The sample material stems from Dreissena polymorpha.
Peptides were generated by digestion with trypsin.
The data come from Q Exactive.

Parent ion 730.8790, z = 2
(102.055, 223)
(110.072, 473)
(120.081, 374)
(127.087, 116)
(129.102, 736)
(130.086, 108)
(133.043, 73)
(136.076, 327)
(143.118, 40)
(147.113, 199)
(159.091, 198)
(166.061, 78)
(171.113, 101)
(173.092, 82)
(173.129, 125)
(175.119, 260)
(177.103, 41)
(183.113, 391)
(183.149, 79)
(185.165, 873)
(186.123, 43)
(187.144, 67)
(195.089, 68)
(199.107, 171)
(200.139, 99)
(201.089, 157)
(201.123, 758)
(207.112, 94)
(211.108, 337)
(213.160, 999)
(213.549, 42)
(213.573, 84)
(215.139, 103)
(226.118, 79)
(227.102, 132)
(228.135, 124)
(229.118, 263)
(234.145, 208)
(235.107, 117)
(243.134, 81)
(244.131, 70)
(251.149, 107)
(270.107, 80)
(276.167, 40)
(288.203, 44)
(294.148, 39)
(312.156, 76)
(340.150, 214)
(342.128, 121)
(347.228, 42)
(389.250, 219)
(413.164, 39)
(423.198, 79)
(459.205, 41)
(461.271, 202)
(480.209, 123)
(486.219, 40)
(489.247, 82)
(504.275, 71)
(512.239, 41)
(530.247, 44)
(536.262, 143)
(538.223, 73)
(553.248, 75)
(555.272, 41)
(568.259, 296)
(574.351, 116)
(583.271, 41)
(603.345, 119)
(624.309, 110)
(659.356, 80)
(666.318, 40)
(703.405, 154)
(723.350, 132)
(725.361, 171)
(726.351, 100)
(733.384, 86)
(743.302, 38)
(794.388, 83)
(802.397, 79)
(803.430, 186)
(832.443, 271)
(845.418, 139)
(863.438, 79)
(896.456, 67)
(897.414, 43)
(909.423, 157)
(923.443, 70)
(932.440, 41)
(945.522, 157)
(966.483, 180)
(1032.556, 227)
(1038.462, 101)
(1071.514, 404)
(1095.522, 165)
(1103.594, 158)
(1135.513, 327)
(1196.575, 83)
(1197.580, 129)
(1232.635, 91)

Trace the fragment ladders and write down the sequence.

The precursor, m/z 730.8790 with charge state 2+, has neutral mass 1459.743 Da.

For the y series, read from the C-terminus and start from water plus a proton (19.018):
y1 147.113: +128.095 = K
y2 234.145: +87.032 = S
y3 347.228: +113.083 = L/I
y4 461.271: +114.043 = N
y5 574.351: +113.080 = L/I
y7 832.443: +258.092 = perhaps E + E
y8 945.522: +113.079 = L/I
y9 1032.556: +87.034 = S
y10 1103.594: +71.038 = A
y11 1232.635: +129.041 = E
Subtract the last y ion from the whole peptide (MH+): 228.12 = a gap consistent with D + L/I, or E + V

That gives [228.12 Da]EASL[258.092 Da]LNLSK; these steps do not settle the rest. L = Leu or Ile.

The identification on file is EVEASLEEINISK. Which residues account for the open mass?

EV accounts for the 228.12 gap (calc. 228.111).
EE accounts for the 258.092 gap (calc. 258.085).
The whole peptide comes to 1459.741 Da, against 1459.743 measured.

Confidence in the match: 0.99
Matched peaks: 102.055 = a1; 129.102 = y1-H2O; 130.086 = y1-NH3; 147.113 = y1; 201.123 = a2; 211.108 = b2-H2O; 229.118 = b2; 234.145 = y2; 340.150 = b3-H2O; 347.228 = y3; 459.205 = int SLEE; 461.271 = y4; 486.219 = int EEIN; 574.351 = y5; 832.443 = y7; 945.522 = y8; 1032.556 = y9; 1103.594 = y10; 1232.635 = y11